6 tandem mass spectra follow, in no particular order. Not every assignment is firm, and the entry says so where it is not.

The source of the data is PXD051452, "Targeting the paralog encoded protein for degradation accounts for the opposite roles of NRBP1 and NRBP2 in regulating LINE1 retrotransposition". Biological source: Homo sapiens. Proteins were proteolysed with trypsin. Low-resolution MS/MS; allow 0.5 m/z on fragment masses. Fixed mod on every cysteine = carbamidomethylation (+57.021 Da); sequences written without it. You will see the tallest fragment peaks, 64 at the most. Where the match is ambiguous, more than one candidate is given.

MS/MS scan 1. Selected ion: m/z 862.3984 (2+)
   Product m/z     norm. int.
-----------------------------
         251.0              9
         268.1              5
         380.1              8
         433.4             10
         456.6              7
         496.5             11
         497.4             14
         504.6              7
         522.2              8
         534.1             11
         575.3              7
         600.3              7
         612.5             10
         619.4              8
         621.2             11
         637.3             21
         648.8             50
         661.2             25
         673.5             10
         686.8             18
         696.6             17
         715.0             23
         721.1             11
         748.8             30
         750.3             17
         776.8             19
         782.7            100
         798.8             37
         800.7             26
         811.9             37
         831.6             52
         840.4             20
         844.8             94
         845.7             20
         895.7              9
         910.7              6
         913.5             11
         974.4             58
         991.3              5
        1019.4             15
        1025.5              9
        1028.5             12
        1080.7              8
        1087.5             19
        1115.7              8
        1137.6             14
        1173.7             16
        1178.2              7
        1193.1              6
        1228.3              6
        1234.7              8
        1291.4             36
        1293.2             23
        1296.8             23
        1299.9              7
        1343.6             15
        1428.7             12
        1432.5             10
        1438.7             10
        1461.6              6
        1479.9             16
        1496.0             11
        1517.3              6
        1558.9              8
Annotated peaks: y8 (974.4), y9 (1087.5), y10 (1234.7), y11 (1291.4), y12 (1438.7), y14++ (798.8), b6 (637.3), b7 (750.3), b8 (913.5), b9 (1028.5), b12 (1343.6), b3-H2O (268.1), b6-H2O (619.4)
Plausible peptides:
1. [+26.0157]-TTGFGM[+15.9949]IYDSLDYAK, 0.80

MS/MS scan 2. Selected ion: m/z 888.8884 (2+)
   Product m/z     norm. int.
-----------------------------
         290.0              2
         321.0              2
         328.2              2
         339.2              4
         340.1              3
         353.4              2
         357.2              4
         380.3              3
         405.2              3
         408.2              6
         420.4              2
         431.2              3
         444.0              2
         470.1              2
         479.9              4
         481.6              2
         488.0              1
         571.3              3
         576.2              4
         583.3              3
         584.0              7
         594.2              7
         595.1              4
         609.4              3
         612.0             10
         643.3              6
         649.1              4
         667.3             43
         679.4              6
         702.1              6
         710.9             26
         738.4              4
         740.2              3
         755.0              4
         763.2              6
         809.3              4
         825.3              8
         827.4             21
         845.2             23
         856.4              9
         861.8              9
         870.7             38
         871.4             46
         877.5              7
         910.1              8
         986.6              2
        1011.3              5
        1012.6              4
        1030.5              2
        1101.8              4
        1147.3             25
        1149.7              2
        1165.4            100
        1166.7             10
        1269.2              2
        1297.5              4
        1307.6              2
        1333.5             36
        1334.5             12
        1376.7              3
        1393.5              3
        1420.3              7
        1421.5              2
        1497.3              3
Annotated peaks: y4 (479.9), y7 (809.3), y8 (910.1), y11 (1165.4), y11++ (583.3), y13 (1333.5), y13++ (667.3), y14 (1420.3), y14++ (710.9), b4 (444.0), b6 (612.0), b13 (1297.5), y11-H2O (1147.3), b6-H2O (594.2), b15-H2O (1497.3), a6 (584.0), y13 iso1 (1334.5), y14 iso1 (1421.5)
Plausible peptides:
1. [+42.0106]-ENASPAPGTTAEEAM[+15.9949]SR, 0.60

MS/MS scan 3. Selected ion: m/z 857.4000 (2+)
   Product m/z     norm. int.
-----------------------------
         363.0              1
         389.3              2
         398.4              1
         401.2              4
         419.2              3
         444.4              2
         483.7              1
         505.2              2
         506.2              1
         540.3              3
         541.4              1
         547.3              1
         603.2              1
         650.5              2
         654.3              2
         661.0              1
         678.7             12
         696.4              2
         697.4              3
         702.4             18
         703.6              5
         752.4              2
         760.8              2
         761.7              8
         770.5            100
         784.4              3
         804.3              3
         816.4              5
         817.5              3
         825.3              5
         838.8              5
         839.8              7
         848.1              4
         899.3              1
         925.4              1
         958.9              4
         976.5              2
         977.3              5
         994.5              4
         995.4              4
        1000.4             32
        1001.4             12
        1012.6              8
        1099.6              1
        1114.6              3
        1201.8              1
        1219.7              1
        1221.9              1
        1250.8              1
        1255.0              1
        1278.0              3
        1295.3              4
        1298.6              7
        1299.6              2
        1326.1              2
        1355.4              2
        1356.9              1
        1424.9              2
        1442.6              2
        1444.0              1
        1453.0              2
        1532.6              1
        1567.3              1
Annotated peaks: y3 (419.2), y6 (702.4), y7 (816.4), y9 (1000.4), y10 (1114.6), y12 (1298.6), y13++ (678.7), y14 (1442.6), y15++ (770.5), b11 (1012.6), y3-H2O (401.2), b8-H2O (696.4), b8-NH3 (697.4), b11-H2O (994.5), b11-NH3 (995.4), y15-H2O++ or y15-NH3++ (761.7), y6 iso1 (703.6), y7 iso1 (817.5), y9 iso1 (1001.4), y12 iso1 (1299.6)
Plausible peptides:
1. SSPSGPSNPSNPSVEE[+14.0157]K, 0.60
2. SSPSGPSNPSNPSVE[+14.0157]EK, 0.30
Protein match: BRI3-binding protein (BRI3BP, Q8WY22)
Residues: 207-223

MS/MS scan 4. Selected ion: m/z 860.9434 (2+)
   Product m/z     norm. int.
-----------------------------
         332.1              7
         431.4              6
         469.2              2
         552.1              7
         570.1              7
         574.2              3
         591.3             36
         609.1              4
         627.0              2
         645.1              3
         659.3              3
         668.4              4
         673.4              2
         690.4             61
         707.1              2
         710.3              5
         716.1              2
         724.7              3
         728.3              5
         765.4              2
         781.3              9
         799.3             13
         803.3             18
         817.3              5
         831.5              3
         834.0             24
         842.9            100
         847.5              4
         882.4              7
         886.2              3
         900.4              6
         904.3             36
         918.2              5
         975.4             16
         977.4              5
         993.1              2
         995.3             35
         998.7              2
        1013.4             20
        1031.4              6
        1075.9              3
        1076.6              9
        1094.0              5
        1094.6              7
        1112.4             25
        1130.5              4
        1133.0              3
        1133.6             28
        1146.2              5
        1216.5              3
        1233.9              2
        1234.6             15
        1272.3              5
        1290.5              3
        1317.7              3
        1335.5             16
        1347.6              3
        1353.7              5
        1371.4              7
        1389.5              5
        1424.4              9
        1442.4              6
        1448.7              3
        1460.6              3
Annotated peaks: y3 (332.1), y4 (431.4), y5 (591.3), y6 (690.4), y7 (803.3), y8 (904.3), y9 (975.4), y10 (1076.6), y11 (1133.6), y12 (1234.6), y13 (1335.5), y13++ (668.4), y14 (1448.7), b6 (645.1), b8 (817.3), b10 (1031.4), b11 (1130.5), b12 (1290.5), b13 (1389.5), b14 (1460.6), y5-NH3 (574.2), y6-NH3 (673.4), y12-H2O (1216.5), y13-H2O (1317.7), b4-H2O (469.2), b5-H2O (570.1), b7-H2O (728.3), b8-H2O (799.3), b9-H2O (900.4), b10-H2O (1013.4), b11-H2O (1112.4)
Plausible peptides:
1. E[+14.0157]ELTTGTATIVCVANK, 0.45
2. EE[+14.0157]LTTGTATIVCVANK, 0.45

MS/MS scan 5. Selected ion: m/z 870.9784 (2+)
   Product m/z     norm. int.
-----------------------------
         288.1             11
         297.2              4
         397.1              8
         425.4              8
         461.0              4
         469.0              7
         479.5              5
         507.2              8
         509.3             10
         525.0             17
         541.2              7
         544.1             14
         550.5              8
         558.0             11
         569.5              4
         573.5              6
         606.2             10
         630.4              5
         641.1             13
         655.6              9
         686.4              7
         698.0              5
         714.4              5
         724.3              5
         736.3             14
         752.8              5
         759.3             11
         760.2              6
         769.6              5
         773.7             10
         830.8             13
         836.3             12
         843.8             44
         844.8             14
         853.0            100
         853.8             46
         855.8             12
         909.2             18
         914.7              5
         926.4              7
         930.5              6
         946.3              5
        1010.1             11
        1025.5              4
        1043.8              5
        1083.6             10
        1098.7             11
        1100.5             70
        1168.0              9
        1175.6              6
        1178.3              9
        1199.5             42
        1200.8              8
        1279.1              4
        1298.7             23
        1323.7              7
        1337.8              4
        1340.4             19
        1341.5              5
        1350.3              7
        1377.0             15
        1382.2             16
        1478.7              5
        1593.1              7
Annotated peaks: y2 (288.1), y6 (714.4), y10 (1100.5), y11 (1199.5), y12 (1298.7), b6 (641.1), b11 (1098.7), b13 (1340.4), y9-H2O (1025.5), b5-NH3 (525.0), b13-NH3 (1323.7), b13 iso1 (1341.5)
Plausible peptides:
1. [+42.0106]-QNGTVVGTDIAELLLR, 0.80

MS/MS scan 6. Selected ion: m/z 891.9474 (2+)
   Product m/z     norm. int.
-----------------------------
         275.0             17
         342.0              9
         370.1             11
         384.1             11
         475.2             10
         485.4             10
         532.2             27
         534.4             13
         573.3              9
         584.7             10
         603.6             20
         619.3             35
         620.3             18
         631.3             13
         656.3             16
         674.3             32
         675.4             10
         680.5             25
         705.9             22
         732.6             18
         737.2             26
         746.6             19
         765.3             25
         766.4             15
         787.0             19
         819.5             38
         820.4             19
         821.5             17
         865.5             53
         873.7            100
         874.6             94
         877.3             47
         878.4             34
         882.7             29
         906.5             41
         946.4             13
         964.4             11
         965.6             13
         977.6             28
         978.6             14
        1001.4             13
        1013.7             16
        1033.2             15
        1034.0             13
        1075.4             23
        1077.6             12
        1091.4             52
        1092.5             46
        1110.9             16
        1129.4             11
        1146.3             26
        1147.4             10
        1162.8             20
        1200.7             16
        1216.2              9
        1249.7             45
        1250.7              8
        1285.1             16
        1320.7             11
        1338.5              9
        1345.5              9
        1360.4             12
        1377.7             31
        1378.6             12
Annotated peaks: y5 (532.2), y6 (619.3), y7 (732.6), y8 (819.5), y9 (906.5), y10 (977.6), y11 (1091.4), y13 (1249.7), y14 (1377.7), b4 (534.4), b8 (877.3), b9 (964.4), b13 (1338.5), b2-H2O (275.0), b6-H2O (674.3), b9-H2O (946.4), b13-H2O (1320.7), y6 iso1 (620.3), y8 iso1 (820.4), y10 iso1 (978.6), y13 iso1 (1250.7)
Plausible peptides:
1. [+42.0106]-YSLQSANASSLSSGQLK, 0.70